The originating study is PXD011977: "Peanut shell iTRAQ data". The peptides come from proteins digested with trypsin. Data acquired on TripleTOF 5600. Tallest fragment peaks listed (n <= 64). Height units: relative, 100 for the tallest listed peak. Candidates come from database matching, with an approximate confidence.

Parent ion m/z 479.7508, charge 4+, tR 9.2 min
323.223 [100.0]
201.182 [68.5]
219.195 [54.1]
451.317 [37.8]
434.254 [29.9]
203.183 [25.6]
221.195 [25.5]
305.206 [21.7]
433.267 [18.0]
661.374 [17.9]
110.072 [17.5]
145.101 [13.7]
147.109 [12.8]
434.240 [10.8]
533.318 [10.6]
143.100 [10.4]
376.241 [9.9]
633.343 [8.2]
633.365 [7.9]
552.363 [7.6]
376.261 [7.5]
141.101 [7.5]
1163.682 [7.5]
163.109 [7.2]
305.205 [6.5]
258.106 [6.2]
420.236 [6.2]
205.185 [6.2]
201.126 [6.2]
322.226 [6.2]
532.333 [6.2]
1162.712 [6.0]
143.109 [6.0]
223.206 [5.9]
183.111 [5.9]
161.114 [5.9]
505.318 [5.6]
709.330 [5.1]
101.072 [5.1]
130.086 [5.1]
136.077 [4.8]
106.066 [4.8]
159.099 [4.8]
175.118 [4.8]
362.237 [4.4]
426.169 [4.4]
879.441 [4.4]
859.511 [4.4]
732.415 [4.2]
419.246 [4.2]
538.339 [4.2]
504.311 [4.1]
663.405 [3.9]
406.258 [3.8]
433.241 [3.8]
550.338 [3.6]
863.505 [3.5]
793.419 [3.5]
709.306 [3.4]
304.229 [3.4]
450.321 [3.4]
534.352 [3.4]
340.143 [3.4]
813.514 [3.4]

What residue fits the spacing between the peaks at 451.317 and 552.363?
They sit 101.046 apart, and that matches threonine (T) (residue mass 101.048).

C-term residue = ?
Lysine [K].

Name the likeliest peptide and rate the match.
(itraq8)-EVQMQEADETK(itraq8) [0.99]

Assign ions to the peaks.
y1+ = 451.317, y2+ = 552.363, y5++ = 434.240, b1+ = 434.254, b2+ = 533.318, b3+ = 661.374, y2-H2O+ = 534.352, y3-H2O+ = 663.405, a1+ = 406.258, a2+ = 505.318, Imm-Q = 101.072, tag ion = 305.206

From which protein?
MBD domain-containing protein (Ahy_B01g055378, A0A445AW10), residues 202 to 212 (shared; other genes: 1).

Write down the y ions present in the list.
y1, y2 and y5.

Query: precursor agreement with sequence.
The mass error is -4.0 ppm, as the calculated m/z is 479.7527.